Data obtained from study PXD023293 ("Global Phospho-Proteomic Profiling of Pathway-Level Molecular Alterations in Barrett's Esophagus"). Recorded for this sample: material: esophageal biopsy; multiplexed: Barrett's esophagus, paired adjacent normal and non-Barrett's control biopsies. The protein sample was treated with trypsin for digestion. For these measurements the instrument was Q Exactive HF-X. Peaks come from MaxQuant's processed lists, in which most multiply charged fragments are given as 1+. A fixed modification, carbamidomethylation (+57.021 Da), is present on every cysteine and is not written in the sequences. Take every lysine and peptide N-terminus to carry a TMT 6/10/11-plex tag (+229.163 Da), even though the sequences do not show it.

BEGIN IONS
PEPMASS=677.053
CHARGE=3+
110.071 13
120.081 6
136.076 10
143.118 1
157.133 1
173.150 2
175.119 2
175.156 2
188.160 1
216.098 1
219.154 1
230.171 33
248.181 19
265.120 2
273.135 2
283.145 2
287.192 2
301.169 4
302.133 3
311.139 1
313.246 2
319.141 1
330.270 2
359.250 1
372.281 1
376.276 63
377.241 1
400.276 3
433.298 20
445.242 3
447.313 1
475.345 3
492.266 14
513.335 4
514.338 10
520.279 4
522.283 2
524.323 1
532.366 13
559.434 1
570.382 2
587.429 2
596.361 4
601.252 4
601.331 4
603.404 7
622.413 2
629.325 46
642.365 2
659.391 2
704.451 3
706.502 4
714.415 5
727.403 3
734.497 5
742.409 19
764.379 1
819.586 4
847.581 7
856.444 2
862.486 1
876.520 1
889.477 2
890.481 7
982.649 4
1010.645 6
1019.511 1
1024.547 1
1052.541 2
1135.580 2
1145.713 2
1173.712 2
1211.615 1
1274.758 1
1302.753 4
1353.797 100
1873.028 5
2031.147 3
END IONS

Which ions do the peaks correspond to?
{"376.276": "y1 +K", "596.361": "y3 +GY", "727.403": "y4 +M", "856.444": "y5 +E", "1019.511": "y6 +Y", "587.429": "b1 +K", "734.497": "b2 +F", "847.581": "b3 +L", "1010.645": "b4 +Y", "1173.712": "b5 +Y", "1302.753": "b6 +E", "359.250": "y1-NH3", "559.434": "a1", "706.502": "a2", "819.586": "a3", "982.649": "a4", "1145.713": "a5", "1274.758": "a6", "120.081": "immonium F", "136.076": "immonium Y", "230.171": "cleaved tag"}

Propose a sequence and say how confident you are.
KFLYYEMGYK [0.98]